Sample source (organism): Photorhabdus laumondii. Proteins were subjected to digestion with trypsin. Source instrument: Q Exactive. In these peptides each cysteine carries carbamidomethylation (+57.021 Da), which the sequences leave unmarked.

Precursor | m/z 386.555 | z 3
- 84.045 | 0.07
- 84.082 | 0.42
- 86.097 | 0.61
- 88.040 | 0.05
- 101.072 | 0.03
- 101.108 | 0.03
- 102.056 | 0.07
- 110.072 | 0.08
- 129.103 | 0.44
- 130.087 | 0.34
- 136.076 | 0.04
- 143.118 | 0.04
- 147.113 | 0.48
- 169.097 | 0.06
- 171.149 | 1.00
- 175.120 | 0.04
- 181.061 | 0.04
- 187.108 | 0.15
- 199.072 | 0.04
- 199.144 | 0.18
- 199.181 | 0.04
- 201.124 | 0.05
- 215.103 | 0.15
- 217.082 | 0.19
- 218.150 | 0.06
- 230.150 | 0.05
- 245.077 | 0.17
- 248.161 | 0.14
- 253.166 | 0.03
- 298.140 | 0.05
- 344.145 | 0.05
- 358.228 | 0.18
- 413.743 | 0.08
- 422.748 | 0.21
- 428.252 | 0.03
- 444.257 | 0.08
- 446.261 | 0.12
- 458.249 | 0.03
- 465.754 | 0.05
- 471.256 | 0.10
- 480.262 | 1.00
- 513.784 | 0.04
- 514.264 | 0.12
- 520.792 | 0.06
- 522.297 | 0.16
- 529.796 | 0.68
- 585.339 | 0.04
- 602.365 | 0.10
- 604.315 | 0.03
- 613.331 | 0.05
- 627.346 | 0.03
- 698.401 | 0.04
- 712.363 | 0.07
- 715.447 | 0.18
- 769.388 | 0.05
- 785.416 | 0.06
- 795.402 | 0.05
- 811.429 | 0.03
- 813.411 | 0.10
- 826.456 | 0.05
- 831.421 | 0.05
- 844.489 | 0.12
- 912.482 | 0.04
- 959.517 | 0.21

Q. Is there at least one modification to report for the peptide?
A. No.

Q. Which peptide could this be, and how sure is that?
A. VVDELRPTTK
How sure: 99%
Alternatives: none found

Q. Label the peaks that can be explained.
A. E-H2O immonium 84.045 | K-NH3 immonium 84.082 | L/I immonium 86.097 | D immonium 88.040 | K immonium 101.108 | E immonium 102.056 | y1-H2O 129.103 | y1-NH3 130.087 | y1 147.113 | a2 171.149 | int VD-CO 187.108 | b2 199.144 | int VD 215.103 | int DE-CO 217.082 | y2-H2O 230.150 | int DE 245.077 | y2 248.161 | int VDE 344.145 | y6(2+) 358.228 | y7-H2O(2+) 413.743 | y7(2+) 422.748 | y4-H2O 428.252 | y4 446.261 | y8-H2O(2+) 471.256 | y8(2+) 480.262 | int DELR 514.264 | y9-H2O(2+) 520.792 | y9(2+) 529.796 | y5-NH3 585.339 | y5 602.365 | y6 715.447 | y7 844.489 | y8 959.517